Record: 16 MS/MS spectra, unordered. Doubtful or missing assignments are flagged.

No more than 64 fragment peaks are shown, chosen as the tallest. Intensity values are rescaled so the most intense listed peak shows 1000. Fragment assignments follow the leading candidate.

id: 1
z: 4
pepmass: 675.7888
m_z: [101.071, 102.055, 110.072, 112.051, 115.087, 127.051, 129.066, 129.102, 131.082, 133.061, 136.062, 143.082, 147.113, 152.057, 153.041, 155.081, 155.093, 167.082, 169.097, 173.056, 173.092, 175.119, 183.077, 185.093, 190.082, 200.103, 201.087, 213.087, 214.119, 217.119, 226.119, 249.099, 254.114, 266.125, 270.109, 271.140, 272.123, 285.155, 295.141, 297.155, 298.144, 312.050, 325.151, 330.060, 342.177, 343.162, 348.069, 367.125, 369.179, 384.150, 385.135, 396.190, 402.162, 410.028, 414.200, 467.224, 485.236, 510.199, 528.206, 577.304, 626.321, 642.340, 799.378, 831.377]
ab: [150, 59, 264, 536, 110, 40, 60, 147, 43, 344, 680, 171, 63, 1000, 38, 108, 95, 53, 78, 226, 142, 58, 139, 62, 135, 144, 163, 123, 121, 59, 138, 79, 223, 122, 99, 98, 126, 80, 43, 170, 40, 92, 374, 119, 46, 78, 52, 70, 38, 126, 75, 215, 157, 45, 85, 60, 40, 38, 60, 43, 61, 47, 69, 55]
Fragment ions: 101.071 (immonium Q) | 102.055 (a1+) | 110.072 (immonium H) | 133.061 (y1+) | 173.056 (y2-NH3+) | 173.092 (a2+) | 183.077 (b2-H2O+) | 190.082 (y2+) | 201.087 (b2+) | 214.119 (int. AAA) | 254.114 (b3-H2O+) | 270.109 (int. PDG) | 271.140 (int. AAQ) | 272.123 (b3+) | 285.155 (int. ING) | 325.151 (b4-H2O+) | 342.177 (int. AAAQ) | 343.162 (b4+) | 384.150 (y4-H2O+) | 385.135 (y4-NH3+) | 396.190 (b5-H2O+) | 402.162 (y4+) | 414.200 (b5+) | 467.224 (b6-H2O+) | 485.236 (b6+) | 528.206 (y6-H3PO4+)
Likeliest peptide: EAAAAAQAGTPTTSHSHQEINGS(ph)PDGN as its M+1 isotope - 0.40; else EAAAAAQAGT(ph)PTTSHSHQEINGSPDGN as its M+1 isotope - 0.25; else EAAAAAQAGTPTTS(ph)HSHQEINGSPDGN as its M+1 isotope - 0.05; else EAAAAAQAGTPTTSHS(ph)HQEINGSPDGN as its M+1 isotope - 0.05

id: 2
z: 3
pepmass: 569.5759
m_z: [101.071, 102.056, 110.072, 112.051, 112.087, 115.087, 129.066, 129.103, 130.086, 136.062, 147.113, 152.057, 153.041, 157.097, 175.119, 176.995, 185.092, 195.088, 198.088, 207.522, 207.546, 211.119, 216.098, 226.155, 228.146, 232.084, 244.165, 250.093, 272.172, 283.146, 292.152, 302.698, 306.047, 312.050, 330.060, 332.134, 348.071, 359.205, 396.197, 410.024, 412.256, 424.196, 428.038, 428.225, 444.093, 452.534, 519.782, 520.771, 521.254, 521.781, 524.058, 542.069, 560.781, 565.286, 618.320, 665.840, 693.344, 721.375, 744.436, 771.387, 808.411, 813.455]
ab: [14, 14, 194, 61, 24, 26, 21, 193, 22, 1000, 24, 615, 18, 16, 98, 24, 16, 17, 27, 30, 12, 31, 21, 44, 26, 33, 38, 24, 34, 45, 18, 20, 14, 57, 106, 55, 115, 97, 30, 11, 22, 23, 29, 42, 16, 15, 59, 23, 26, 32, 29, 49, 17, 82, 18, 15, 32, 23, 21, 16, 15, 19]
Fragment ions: 101.071 (a2+) | 110.072 (immonium H) | 112.087 (immonium R-NH3) | 129.066 (b2+) | 175.119 (y1+) | 198.088 (b3-H2O+) | 216.098 (b3+) | 283.146 (y5-H3PO4++) | 332.134 (y5++) | 359.205 (y3+) | 396.197 (a5+) | 424.196 (b5+) | 428.225 (y4-H3PO4+) | 565.286 (y5-H3PO4+) | 721.375 (y7-H3PO4+) | 808.411 (y8-H3PO4+)
Likeliest peptide: AGSAHGTM(ox)ASGVHS(ph)PSR as its M+1 isotope - 0.75

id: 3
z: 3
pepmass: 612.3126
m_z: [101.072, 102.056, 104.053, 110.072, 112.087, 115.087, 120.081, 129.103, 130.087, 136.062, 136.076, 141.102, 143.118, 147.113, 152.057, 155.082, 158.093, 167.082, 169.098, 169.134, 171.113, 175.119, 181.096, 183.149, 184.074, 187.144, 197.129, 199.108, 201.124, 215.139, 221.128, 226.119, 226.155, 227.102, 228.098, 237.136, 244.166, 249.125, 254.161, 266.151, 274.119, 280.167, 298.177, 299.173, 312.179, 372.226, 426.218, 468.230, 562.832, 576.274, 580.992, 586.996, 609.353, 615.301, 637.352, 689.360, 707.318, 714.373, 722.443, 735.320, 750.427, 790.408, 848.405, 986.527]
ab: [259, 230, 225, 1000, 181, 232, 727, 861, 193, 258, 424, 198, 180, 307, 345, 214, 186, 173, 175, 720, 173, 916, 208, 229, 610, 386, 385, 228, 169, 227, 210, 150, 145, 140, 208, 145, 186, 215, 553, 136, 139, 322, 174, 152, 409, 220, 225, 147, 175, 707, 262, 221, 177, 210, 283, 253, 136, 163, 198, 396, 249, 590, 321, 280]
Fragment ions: 101.072 (immonium Q) | 102.056 (immonium E) | 112.087 (immonium R-NH3) | 158.093 (y1-NH3+) | 175.119 (y1+) | 237.136 (b2-NH3+) | 254.161 (b2+) | 280.167 (int. PVT-H2O) | 298.177 (int. PVT) | 576.274 (y5+) | 609.353 (b13-H3PO4++) | 689.360 (y6+) | 735.320 (b7+) | 750.427 (b8-H3PO4+) | 790.408 (y7+) | 848.405 (b8+) | 986.527 (y9+)
Likeliest peptide: RPS(ph)SGGILPVTIGSQER as its M+1 isotope - 0.55; else RPSS(ph)GGILPVTIGSQER as its M+1 isotope - 0.45
Protein match: Nitrogen regulatory protein areA GATA-like domain-containing protein (NCU02130, Q7SE45)

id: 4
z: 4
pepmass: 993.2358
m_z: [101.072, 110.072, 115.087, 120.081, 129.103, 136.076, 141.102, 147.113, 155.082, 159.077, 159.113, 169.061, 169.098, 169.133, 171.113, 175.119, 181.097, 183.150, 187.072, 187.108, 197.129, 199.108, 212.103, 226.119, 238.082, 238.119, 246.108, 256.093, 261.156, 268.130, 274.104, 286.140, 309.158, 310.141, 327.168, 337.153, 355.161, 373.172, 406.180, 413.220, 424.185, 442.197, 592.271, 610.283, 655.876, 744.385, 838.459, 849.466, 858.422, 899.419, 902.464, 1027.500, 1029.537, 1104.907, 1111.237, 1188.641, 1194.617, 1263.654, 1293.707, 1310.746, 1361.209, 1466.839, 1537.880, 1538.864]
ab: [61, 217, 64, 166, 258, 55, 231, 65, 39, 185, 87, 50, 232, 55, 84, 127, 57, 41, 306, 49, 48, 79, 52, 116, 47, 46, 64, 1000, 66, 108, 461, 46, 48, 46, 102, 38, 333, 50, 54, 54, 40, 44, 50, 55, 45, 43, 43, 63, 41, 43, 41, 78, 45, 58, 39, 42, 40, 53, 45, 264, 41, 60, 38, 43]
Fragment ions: 101.072 (immonium Q) | 110.072 (immonium H) | 129.103 (y1-H2O+) | 141.102 (int. PA-CO) | 147.113 (y1+) | 155.082 (int. PG) | 159.077 (a2+) | 159.113 (int. SV-CO) | 169.061 (b2-H2O+) | 169.098 (int. PA) | 169.133 (int. VP-CO) | 171.113 (int. PT-CO) | 181.097 (int. PT-H2O) | 187.072 (b2+) | 187.108 (int. SV) | 197.129 (int. VP) | 199.108 (int. PT) | 246.108 (a3+) | 256.093 (b3-H2O+) | 261.156 (y2+) | 268.130 (int. PTS-H2O) | 274.104 (b3+) | 286.140 (int. PTS) | 355.161 (b4-H2O+) | 373.172 (b4+) | 655.876 (y12++) | 744.385 (y7+) | 1194.617 (y23++) | 1293.707 (y12-NH3+) | 1310.746 (y12+) | 1361.209 (y26++) | 1466.839 (y14+) | 1537.880 (y15+)
Likeliest peptide: DASVPAPTSSS(ph)PAPVHGNTQNAQHAGVPSILRPGSIENK as its M+1 isotope - 0.55; else DASVPAPTSS(ph)SPAPVHGNTQNAQHAGVPSILRPGSIENK as its M+1 isotope - 0.15; else DASVPAPTS(ph)SSPAPVHGNTQNAQHAGVPSILRPGSIENK as its M+1 isotope - 0.10; else DASVPAPT(ph)SSSPAPVHGNTQNAQHAGVPSILRPGSIENK as its M+1 isotope - 0.10
Protein match: Calcium/calmodulin-dependent protein kinase type I (camk-2, Q7RVS8)

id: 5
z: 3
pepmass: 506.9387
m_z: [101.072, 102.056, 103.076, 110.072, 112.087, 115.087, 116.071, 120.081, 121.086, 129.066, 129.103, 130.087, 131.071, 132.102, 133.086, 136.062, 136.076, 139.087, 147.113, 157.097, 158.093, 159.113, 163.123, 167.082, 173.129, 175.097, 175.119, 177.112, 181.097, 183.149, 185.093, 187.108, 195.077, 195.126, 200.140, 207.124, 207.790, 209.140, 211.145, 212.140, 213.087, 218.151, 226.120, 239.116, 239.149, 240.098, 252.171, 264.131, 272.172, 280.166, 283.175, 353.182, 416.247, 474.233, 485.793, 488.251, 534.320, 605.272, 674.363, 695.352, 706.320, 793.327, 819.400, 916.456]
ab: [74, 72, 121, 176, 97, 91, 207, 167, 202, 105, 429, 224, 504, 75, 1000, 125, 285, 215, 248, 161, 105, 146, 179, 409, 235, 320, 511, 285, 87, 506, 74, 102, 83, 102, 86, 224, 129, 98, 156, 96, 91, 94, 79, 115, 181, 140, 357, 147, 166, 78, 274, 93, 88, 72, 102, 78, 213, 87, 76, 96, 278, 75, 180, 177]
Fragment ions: 112.087 (immonium R-NH3) | 158.093 (y1-NH3+) | 159.113 (a2+) | 175.119 (y1+) | 187.108 (b2+) | 353.182 (b4-H3PO4+) | 485.793 (y9++) | 534.320 (y10++)
Likeliest peptide: SVS(ph)PPLASPTGIRR as its M+1 isotope - 0.50; else QQILPVRT(ph)SPTAK - 0.20

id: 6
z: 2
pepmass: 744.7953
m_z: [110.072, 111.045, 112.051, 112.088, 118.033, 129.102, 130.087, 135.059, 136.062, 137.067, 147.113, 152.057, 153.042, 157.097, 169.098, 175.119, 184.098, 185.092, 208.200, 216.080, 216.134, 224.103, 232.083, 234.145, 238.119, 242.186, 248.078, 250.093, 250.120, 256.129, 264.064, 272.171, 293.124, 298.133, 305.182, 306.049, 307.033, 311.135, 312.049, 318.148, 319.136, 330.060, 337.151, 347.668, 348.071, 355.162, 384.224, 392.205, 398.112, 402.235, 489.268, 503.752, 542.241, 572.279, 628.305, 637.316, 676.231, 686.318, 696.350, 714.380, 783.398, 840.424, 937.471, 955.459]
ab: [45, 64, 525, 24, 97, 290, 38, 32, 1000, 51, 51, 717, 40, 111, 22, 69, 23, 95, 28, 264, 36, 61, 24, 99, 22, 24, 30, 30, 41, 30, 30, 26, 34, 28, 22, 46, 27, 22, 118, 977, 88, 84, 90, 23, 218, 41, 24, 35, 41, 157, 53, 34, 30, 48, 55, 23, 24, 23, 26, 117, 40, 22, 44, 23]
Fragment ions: 129.102 (y1-H2O+) | 130.087 (y1-NH3+) | 147.113 (y1+) | 157.097 (a2+) | 185.092 (b2+) | 216.134 (y2-H2O+) | 234.145 (y2+) | 305.182 (y3+) | 355.162 (b4-H3PO4+) | 384.224 (y4-H2O+) | 392.205 (y9-H3PO4++) | 402.235 (y4+) | 489.268 (y5+) | 676.231 (b7-H3PO4+) | 714.380 (y8+) | 783.398 (y9-H3PO4+) | 840.424 (y10-H3PO4+) | 937.471 (y11-H3PO4+)
Likeliest peptide: SPT(ph)SPGS(ph)PGASPASK as its M+1 isotope - 0.50; else SPTS(ph)PGS(ph)PGASPASK as its M+1 isotope - 0.45
Protein match: Uncharacterized protein (NCU01283, V5IMD1)

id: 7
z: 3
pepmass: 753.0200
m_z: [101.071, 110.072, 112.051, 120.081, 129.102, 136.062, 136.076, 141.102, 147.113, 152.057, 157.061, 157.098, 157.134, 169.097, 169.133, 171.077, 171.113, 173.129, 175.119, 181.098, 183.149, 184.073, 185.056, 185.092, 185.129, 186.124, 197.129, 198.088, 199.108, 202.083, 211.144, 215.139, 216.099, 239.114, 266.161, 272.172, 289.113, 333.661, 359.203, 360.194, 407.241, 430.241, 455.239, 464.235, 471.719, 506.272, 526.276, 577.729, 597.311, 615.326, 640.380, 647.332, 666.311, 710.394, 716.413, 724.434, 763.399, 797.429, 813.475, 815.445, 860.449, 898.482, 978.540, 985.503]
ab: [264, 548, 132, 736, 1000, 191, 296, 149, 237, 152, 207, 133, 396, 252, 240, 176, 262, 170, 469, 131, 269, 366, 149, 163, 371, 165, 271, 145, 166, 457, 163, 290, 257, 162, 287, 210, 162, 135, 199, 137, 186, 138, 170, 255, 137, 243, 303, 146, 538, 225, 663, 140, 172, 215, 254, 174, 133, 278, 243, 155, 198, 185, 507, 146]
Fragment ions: 101.071 (immonium Q) | 110.072 (immonium H) | 120.081 (immonium F) | 136.076 (immonium Y) | 175.119 (y1+) | 184.073 (b2-H2O+) | 185.056 (b2-NH3+) | 202.083 (b2+) | 272.172 (y2+) | 289.113 (b3+) | 359.203 (y3+) | 430.241 (y4+) | 640.380 (y6+) | 978.540 (y10-H3PO4+)
Likeliest peptide: SNSQSYFTHKPTGT(ph)PLASPR as its M+1 isotope - 0.75; else SNSQSYFTHKPT(ph)GTPLASPR as its M+1 isotope - 0.15
Protein match: protein-tyrosine-phosphatase (NCU05364, Q1K8L1)

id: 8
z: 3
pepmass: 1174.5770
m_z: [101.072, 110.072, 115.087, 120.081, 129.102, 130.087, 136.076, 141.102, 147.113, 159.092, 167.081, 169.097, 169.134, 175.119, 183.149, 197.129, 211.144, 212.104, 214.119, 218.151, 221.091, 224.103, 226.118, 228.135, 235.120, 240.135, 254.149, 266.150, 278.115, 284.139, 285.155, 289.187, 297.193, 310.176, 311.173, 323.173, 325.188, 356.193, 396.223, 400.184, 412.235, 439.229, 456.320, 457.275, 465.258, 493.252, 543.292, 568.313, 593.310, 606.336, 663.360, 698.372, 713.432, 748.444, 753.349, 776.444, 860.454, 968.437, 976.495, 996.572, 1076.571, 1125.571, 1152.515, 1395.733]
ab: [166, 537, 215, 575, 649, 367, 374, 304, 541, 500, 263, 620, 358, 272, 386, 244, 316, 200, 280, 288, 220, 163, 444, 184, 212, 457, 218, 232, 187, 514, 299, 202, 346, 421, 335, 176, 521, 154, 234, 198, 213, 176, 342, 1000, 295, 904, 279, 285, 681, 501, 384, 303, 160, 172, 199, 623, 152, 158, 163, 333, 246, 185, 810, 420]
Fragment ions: 101.072 (immonium Q) | 110.072 (immonium H) | 115.087 (a2+) | 129.102 (y1-H2O+) | 130.087 (y1-NH3+) | 147.113 (y1+) | 159.092 (immonium W) | 214.119 (b3+) | 218.151 (y2+) | 226.118 (int. GAP) | 228.135 (int. VGA) | 240.135 (int. APA) | 254.149 (int. PVG) | 285.155 (b4+) | 289.187 (y3+) | 311.173 (int. PAAA) | 323.173 (b8-H2O++) | 325.188 (int. PVGA) | 356.193 (b5+) | 400.184 (int. PASGS) | 412.235 (int. PWK) | 457.275 (y5+) | 465.258 (a6+) | 493.252 (b6+) | 568.313 (y6-NH3+) | 606.336 (b7+) | 663.360 (b8+) | 698.372 (y14++) | 713.432 (y7+) | 748.444 (a9+) | 776.444 (b9+) | 860.454 (y18++) | 996.572 (y9+) | 1395.733 (y14+)
Likeliest peptide: AAAAAHIGLPATSTWGTGS(ph)PVGAPASGSPWKQPAAAK as its M+1 isotope - 0.35; else AAAAAHIGLPATS(ph)TWGTGSPVGAPASGSPWKQPAAAK as its M+1 isotope - 0.20; else AAAAAHIGLPAT(ph)STWGTGSPVGAPASGSPWKQPAAAK as its M+1 isotope - 0.15; else AAAAAHIGLPATST(ph)WGTGSPVGAPASGSPWKQPAAAK as its M+1 isotope - 0.15

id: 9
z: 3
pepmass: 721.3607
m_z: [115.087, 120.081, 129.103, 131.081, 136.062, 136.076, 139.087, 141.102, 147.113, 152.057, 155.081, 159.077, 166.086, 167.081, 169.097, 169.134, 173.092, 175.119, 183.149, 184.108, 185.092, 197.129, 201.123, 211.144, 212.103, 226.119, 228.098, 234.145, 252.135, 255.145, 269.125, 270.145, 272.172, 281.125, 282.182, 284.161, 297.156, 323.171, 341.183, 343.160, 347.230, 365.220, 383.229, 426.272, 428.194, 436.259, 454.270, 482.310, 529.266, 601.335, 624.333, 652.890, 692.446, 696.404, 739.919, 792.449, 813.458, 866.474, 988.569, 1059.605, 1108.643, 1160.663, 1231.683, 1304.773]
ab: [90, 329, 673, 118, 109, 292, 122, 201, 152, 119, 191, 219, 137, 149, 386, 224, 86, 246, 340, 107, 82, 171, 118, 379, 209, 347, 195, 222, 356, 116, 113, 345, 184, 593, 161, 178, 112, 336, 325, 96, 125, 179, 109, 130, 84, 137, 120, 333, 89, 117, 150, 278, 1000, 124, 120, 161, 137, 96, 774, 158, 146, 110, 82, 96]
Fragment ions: 120.081 (immonium F) | 131.081 (a2+) | 159.077 (b2+) | 175.119 (y1+) | 228.098 (b3-H3PO4+) | 255.145 (y2-NH3+) | 272.172 (y2+) | 284.161 (int. SPV) | 482.310 (y4+) | 652.890 (y12++) | 692.446 (y6+) | 696.404 (y13++) | 739.919 (y14++) | 813.458 (y15++) | 1108.643 (y10+) | 1304.773 (y12+)
Likeliest peptide: SAS(ph)PNFSSPVSSNKPLPLPR - 0.95
Chemical formula: C92H149N26O32P | Bonds covered: 10 of 19 | Protein match: Uncharacterized protein (NCU01908, Q7SH98)

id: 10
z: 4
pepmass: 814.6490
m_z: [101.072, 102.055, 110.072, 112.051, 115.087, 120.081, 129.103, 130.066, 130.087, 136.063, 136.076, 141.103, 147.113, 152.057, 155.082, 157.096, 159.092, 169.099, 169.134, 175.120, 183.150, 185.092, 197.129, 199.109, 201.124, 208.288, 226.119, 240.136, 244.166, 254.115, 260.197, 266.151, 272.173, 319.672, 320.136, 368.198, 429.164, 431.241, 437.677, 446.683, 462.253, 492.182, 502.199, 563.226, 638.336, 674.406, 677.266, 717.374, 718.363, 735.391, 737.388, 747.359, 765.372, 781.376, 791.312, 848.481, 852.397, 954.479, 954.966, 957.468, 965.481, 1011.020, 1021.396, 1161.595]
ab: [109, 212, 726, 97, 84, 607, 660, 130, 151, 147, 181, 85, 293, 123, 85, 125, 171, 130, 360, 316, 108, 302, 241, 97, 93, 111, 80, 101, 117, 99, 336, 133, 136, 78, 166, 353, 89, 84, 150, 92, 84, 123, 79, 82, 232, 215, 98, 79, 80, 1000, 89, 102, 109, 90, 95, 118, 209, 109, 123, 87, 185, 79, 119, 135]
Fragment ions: 101.072 (immonium Q) | 102.055 (immonium E) | 110.072 (immonium H) | 157.096 (a2+) | 175.120 (y1+) | 185.092 (b2+) | 254.115 (b3-H3PO4+) | 319.672 (y5++) | 368.198 (y6++) | 638.336 (y5+) | 717.374 (y6-H2O+) | 718.363 (y6-NH3+) | 735.391 (y6+) | 848.481 (y7+)
Likeliest peptide: SPS(ph)PVDNLDVTELQHQHSTQIIPPHTQR as its M+1 isotope - 0.40; else SPSPVDNLDVTELQHQHS(ph)TQIIPPHTQR as its M+1 isotope - 0.05; else S(ph)PSPVDNLDVTELQHQHSTQIIPPHTQR as its M+1 isotope - 0.05

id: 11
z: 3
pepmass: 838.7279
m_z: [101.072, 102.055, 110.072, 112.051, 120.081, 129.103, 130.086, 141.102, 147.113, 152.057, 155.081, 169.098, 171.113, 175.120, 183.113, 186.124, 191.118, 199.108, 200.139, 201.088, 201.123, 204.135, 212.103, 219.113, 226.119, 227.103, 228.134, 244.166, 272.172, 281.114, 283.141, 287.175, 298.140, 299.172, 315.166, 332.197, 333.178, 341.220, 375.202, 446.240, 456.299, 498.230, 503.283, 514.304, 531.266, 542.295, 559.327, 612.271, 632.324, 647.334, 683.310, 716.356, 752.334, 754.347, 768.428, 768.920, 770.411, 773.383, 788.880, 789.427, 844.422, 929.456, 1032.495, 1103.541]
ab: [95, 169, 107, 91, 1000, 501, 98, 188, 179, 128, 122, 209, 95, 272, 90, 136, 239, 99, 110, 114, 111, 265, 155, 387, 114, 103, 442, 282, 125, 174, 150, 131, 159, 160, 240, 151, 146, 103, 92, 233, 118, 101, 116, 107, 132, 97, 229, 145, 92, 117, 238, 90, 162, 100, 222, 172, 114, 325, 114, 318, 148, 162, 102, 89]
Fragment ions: 102.055 (immonium E) | 120.081 (immonium F) | 129.103 (y1-H2O+) | 130.086 (y1-NH3+) | 147.113 (y1+) | 186.124 (y2-H2O+) | 191.118 (a2+) | 204.135 (y2+) | 212.103 (int. PGG) | 219.113 (b2+) | 283.141 (int. PGGA) | 315.166 (y3-H2O+) | 332.197 (b3+) | 333.178 (y3+) | 341.220 (int. LNL) | 375.202 (int. FLN) | 446.240 (b4+) | 503.283 (y5+) | 542.295 (b5-NH3+) | 559.327 (b5+) | 647.334 (y7+) | 716.356 (y8-H3PO4+) | 773.383 (y9-H3PO4+) | 844.422 (y10-H3PO4+) | 1032.495 (y12-H3PO4+) | 1103.541 (y13-H3PO4+)
Likeliest peptide: AFLNLPGGASGANAAASTAGS(ph)GSGIEGK as its M+1 isotope - 0.98
Chemical formula: C102H166N31O41P | Bonds covered: 9 of 27 | Protein match: V-SNARE (NCU00242, Q7RZW9)

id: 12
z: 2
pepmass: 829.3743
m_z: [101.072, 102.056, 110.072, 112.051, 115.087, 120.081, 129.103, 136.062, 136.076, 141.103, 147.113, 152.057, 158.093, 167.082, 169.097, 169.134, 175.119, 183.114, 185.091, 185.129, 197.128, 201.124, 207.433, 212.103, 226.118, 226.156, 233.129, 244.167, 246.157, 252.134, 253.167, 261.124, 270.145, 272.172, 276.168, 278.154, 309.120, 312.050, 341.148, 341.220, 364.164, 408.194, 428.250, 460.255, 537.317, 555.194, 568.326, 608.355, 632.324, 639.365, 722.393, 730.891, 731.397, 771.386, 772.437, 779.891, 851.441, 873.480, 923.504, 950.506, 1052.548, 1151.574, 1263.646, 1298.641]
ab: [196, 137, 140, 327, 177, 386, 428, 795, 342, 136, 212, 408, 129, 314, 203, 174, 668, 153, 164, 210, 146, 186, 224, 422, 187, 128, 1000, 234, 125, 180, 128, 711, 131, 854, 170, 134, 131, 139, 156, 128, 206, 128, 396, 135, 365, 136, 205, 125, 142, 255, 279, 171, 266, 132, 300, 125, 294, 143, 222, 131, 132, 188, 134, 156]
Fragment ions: none
Likeliest peptide: not identified

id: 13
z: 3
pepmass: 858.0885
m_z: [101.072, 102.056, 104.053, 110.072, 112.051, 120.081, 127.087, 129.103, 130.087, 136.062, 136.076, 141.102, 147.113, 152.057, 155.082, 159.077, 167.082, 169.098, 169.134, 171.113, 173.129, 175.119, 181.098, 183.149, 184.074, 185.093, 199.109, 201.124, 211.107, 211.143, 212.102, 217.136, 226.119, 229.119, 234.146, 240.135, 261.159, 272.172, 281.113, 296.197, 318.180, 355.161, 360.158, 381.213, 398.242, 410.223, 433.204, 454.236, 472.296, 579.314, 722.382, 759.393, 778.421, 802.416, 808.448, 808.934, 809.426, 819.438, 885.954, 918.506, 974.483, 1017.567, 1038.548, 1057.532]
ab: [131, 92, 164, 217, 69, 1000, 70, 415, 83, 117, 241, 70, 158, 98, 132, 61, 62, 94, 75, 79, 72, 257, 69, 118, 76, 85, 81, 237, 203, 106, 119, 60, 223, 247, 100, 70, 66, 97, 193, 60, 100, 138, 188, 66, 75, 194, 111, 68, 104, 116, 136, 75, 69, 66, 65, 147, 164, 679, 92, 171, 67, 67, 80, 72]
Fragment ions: 102.056 (immonium E) | 120.081 (immonium F) | 136.076 (immonium Y) | 173.129 (a2+) | 175.119 (y1+) | 201.124 (b2+) | 226.119 (int. PGA) | 296.197 (b3-H2O+) | 355.161 (int. PGAE) | 410.223 (y7++) | 722.382 (y6+) | 802.416 (y7-NH3+) | 819.438 (y7+) | 918.506 (y8+) | 1017.567 (y9+)
Likeliest peptide: ISISPGSGFSVS(ph)PGAEVVPPLYSSR as its M+2 isotope - 0.50; else ISIS(ph)PGSGFSVSPGAEVVPPLYSSR as its M+2 isotope - 0.25; else ISISPGSGFS(ph)VSPGAEVVPPLYSSR as its M+2 isotope - 0.05
Protein match: BUD3 (bud3, Q7S8N5)

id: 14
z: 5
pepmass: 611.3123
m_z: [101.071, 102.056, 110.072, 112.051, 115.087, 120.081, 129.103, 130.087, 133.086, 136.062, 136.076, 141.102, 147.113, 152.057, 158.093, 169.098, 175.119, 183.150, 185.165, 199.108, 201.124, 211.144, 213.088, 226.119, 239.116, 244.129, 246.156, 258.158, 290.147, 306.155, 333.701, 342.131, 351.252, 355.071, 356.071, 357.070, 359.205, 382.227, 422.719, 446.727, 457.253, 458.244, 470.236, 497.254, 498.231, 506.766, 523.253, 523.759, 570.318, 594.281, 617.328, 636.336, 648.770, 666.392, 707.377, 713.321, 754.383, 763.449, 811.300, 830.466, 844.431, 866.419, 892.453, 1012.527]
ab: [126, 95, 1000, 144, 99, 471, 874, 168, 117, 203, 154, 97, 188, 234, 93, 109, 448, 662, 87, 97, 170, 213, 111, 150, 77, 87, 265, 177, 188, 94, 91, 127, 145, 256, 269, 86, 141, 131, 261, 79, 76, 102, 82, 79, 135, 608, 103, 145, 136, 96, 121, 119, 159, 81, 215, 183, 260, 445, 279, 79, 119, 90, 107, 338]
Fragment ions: 101.071 (immonium Q) | 102.056 (immonium E) | 158.093 (y1-NH3+) | 175.119 (y1+) | 258.158 (b2+) | 333.701 (y6++) | 359.205 (y3+) | 382.227 (y7++) | 470.236 (b4-H3PO4+) | 666.392 (y6+) | 713.321 (b6-H3PO4+) | 763.449 (y7+) | 811.300 (b6+)
Likeliest peptide: RTT(ph)EQDIPEDKPMPTVNKKPPPLPSR as its M+1 isotope - 0.60; else RT(ph)TEQDIPEDKPMPTVNKKPPPLPSR as its M+1 isotope - 0.10

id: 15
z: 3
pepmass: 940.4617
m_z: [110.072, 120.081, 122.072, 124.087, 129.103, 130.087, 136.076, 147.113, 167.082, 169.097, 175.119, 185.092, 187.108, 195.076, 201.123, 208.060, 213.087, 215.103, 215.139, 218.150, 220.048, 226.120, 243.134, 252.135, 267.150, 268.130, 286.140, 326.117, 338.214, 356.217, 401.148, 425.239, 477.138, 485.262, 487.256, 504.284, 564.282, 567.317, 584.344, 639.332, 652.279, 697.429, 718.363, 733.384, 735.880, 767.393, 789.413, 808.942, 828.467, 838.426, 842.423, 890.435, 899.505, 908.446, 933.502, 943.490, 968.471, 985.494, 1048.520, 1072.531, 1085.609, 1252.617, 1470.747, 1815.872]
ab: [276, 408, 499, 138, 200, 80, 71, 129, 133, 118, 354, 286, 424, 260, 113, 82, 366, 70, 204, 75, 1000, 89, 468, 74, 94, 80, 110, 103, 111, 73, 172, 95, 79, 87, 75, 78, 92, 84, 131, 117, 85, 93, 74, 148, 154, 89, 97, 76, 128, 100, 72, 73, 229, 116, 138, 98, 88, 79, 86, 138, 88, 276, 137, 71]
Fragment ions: 110.072 (immonium H) | 120.081 (immonium F) | 175.119 (y1+) | 215.139 (a2+) | 243.134 (b2+) | 268.130 (int. PST-H2O) | 286.140 (int. PST) | 356.217 (b3+) | 485.262 (b4+) | 639.332 (y5+) | 735.880 (y13++) | 767.393 (y6+) | 838.426 (y7+) | 968.471 (y8-NH3+) | 985.494 (y8+) | 1072.531 (y9+) | 1470.747 (y13+)
Likeliest peptide: ELLEVSIS(ph)PSPDPSTLSFAQAQQHR as its M+2 isotope - 0.45; else ELLEVSISPS(ph)PDPSTLSFAQAQQHR as its M+2 isotope - 0.40; else ELLEVS(ph)ISPSPDPSTLSFAQAQQHR as its M+2 isotope - 0.05
Protein match: Myosin class II heavy chain (NCU09104, Q7SFP6)

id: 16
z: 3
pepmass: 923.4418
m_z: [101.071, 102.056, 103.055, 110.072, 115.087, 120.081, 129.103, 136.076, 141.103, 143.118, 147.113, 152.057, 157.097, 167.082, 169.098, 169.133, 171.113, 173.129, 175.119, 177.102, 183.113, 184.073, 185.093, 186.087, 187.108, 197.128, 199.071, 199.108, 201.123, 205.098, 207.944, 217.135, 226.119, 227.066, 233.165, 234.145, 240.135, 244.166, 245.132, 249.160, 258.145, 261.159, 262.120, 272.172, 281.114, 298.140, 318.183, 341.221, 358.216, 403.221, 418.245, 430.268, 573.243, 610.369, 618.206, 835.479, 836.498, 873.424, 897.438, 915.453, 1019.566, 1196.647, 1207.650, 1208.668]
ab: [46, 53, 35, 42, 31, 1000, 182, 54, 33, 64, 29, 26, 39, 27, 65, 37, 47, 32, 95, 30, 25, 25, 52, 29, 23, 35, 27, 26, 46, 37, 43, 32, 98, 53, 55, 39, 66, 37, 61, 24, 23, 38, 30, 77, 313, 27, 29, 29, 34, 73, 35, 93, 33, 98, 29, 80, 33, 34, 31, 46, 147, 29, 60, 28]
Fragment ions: 101.071 (immonium Q) | 102.056 (a1+) | 110.072 (immonium H) | 120.081 (immonium F) | 129.103 (int. GV-CO) | 141.103 (int. PA-CO) | 143.118 (int. LG-CO) | 157.097 (int. GV) | 167.082 (int. PS-H2O) | 169.098 (int. PA) | 171.113 (int. LG) | 173.129 (int. IS-CO) | 175.119 (y1+) | 183.113 (int. IS-H2O) | 185.093 (int. PS) | 186.087 (int. NA) | 199.108 (int. TP) | 201.123 (int. IS) | 226.119 (int. PQ) | 227.066 (b2-NH3+) | 272.172 (y2+) | 418.245 (y7++) | 610.369 (y5+) | 835.479 (y7+) | 1019.566 (y9+) | 1207.650 (y11+)
Likeliest peptide: ENADFHLGVES(ph)PAISTPSPQPQIPR as its M+1 isotope - 0.65; else EN(deam)ADFHLGVES(ph)PAISTPSPQPQIPR - 0.05

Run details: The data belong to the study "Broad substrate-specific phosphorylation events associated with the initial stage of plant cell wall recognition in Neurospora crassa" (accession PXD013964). The material is from Neurospora crassa. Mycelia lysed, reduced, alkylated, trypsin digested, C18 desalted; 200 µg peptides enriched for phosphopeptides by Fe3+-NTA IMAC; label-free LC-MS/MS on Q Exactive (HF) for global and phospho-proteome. Proteins were subjected to digestion with trypsin.